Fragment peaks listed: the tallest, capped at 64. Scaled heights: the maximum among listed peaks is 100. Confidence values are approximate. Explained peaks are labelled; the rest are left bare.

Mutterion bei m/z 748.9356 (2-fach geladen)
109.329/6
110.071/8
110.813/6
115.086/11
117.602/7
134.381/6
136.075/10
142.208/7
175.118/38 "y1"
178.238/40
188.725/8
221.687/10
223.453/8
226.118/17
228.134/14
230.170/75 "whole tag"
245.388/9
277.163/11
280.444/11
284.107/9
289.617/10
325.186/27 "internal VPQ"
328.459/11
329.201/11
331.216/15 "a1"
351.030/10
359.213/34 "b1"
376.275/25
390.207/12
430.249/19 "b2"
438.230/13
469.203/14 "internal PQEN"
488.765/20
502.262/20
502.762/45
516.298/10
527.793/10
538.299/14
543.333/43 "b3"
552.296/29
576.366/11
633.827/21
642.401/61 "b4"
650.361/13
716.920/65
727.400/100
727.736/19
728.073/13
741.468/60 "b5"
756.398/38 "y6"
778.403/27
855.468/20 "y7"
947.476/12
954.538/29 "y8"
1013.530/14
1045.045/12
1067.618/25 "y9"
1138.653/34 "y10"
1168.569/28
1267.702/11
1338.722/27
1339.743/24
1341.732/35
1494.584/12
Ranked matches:
* (tmt)-EALVVPQENIR: almost certain
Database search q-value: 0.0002
Species: Felis catus
Residues the ladder does not order: P6-I10

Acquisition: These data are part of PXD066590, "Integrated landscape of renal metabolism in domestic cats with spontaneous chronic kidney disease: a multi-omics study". The specimen is from Felis catus. Sample conditions: material: kidney cortex. The protease used was trypsin. Instrument: Orbitrap Fusion Lumos.